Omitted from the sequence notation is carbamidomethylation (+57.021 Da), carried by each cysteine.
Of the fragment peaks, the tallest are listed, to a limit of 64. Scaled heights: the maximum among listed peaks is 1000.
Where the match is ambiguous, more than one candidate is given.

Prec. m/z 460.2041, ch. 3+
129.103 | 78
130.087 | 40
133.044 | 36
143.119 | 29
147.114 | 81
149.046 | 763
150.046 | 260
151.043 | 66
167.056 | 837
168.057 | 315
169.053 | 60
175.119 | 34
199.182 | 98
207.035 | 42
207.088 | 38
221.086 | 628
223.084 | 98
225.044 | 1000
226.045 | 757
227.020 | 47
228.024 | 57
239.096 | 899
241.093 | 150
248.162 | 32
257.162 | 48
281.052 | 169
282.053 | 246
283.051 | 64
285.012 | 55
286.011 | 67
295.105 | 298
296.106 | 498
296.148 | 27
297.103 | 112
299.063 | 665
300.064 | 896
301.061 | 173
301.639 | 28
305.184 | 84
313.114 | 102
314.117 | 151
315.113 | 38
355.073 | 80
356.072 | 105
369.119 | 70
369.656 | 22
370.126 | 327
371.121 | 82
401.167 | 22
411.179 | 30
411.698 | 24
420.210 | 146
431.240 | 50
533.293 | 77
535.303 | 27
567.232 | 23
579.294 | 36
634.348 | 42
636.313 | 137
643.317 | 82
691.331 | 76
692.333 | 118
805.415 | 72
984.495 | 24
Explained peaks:
147.114: y1 +K
248.162: y2 +T
305.184: y3 +G
420.210: y4 +D
533.293: y5 +L
634.348: y6 +T
411.179: b3 +SWH
129.103: y1-H2O
130.087: y1-NH3
567.232: b5-H2O
133.044: imm C(cam)
Leading candidate: SWHSSCTLDGTK (prob. 90%)
Formula: C57H87N17O21S
Theoretical neutral mass: 1377.5983 Da
Precursor mass error: -5.7 ppm
Intensity explained: 6%
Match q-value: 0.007
Order not shown by the fragments: S1-H3, S4-C6

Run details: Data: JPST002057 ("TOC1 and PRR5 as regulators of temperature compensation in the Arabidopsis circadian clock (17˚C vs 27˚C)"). The specimen is from Arabidopsis thaliana. The proteins had been digested by trypsin. Note that the data were acquired on Orbitrap Exploris 480 with HCD fragmentation.